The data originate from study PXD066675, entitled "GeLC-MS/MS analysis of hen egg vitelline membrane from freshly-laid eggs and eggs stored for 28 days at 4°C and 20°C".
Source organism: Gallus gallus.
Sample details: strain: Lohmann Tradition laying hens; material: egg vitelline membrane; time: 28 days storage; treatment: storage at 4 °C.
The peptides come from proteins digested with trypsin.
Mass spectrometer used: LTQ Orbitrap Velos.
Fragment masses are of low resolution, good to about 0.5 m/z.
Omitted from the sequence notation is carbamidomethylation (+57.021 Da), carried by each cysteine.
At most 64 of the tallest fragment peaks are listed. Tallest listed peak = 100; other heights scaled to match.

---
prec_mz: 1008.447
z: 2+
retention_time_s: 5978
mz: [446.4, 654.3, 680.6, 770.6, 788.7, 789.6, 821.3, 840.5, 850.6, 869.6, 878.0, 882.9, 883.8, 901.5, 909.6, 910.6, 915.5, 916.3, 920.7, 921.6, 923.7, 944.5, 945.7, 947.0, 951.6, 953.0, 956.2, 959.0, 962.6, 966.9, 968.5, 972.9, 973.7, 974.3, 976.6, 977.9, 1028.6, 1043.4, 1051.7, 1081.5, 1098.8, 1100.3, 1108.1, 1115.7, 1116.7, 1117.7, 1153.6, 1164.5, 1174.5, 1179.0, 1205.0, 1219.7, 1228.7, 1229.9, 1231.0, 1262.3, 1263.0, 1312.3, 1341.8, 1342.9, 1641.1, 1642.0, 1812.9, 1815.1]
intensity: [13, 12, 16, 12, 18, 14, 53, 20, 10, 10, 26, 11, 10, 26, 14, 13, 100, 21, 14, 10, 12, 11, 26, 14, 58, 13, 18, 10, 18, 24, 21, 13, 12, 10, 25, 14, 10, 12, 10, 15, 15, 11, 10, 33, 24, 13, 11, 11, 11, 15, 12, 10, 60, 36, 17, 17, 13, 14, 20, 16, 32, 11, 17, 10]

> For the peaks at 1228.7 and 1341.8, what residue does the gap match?
They sit 113.1 apart, and that matches leucine or isoleucine (L/I) (residue mass 113.1).

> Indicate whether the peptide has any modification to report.
Yes. Present: oxidation on M10.

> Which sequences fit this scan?
TCNPSDILQM(ox)CSFLEGK
Probability correct: 0.98

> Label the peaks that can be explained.
446.4 -> y4, 680.6 -> y6, 840.5 -> y7, 1115.7 -> y9, 1228.7 -> y10, 1341.8 -> y11, 1641.1 -> y14, 821.3 -> y14 2+, 878.0 -> y15 2+, 788.7 -> b7, 901.5 -> b8, 1812.9 -> b15, 770.6 -> b7-H2O, 1116.7 -> y9 isotope, 1342.9 -> y11 isotope, 1642.0 -> y14 isotope

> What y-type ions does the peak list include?
y4, y6, y7, y9, y10, y11, y14 and y15.